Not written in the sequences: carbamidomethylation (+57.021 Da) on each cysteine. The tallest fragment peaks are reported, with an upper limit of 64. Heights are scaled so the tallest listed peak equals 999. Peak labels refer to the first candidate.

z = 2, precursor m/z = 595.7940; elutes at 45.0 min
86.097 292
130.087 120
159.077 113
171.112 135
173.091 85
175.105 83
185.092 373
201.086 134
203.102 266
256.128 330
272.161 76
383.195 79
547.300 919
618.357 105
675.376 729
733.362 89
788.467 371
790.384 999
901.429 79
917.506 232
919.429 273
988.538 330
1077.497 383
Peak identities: 547.300 is y5, 733.362 is y7 +GE, 790.384 is y8 +G, 919.429 is y9 +E, 1077.497 is y11 +GT, 171.112 is b2 +LG, 272.161 is b3 +T, 383.195 is b4-H2O, 159.077 is int. GT, 86.097 is L/I immonium
Peptide candidates:
1) LGTEGGEPFAGR (0.99)
Elemental formula: C51H79N15O18
Intensity explained: 51%
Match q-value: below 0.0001
Protein match: ATP-dependent zinc metalloprotease FtsH (ftsH, A0ACD4B7K3)
Neutral mass: 1189.573 Da
Probable co-eluting peptide: TTAEIGSAITAR, 2+, precursor 595.82. Ions: 203.102 is b2, 618.357 is y6, 675.376 is y7, 788.467 is y8, 917.506 is y9, 988.538 is y10

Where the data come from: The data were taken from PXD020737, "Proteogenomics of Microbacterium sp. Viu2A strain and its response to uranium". The sample was sourced from Microbacterium sp. Experimental condition: strain: Viu2A. Protease: trypsin. Note that the instrument was Q Exactive HF.